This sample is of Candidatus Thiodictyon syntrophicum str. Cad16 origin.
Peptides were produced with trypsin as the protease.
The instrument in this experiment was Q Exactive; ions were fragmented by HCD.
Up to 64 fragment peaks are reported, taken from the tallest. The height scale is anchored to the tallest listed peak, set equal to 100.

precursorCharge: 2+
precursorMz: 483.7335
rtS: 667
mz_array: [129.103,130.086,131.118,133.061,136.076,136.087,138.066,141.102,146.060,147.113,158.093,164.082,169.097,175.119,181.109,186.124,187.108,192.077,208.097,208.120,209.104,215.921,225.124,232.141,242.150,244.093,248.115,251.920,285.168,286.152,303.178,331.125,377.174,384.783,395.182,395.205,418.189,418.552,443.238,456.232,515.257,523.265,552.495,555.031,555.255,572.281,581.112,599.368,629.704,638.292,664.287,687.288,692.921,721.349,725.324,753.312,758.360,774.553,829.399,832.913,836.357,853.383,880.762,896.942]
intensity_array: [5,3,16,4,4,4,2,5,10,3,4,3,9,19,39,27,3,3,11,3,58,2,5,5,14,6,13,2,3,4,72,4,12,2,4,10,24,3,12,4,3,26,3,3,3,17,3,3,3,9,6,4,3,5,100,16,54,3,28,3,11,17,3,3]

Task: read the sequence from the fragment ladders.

From precursor m/z 483.7335 and charge 2+, the neutral mass comes to 965.452 Da.

Stepping through the y ions from the C-terminus, beginning from water plus a proton (19.018):
y1 175.119: +156.101 = R
y2 303.178: +128.059 = Q
y4 515.257: +212.079 = perhaps D + P (order unknown)
y5 572.281: +57.024 = G
y6 758.360: +186.079 = W
y7 829.399: +71.039 = A
The whole peptide (MH+) lies 137.06 above the last y ion, matching H

b-ion series, N-terminus onward, starting at 1.007 (a proton):
b2 209.104: +208.097 = perhaps A + H (order unknown)
b3 395.182: +186.078 = W
b ion 664.287: +269.105 = an unread stretch
Subtract the last b ion from the whole peptide (MH+, less water): 284.16 = perhaps Q + R (order unknown)

That gives HAWG[212.079]QR; these steps do not settle the rest.

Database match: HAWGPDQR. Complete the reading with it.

PD weighs 212.080, for the gap of 212.079.
Calculated mass 965.447 Da; observed 965.452 Da.

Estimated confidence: 0.99
Annotated peaks: 158.093 is y1-NH3; 175.119 is y1; 181.109 is a2; 209.104 is b2; 244.093 is int(DQ); 285.168 is y2-H2O; 286.152 is y2-NH3; 303.178 is y2; 377.174 is b3-H2O; 395.182 is b3; 515.257 is y4; 555.255 is y5-NH3; 572.281 is y5; 664.287 is b6; 758.360 is y6; 829.399 is y7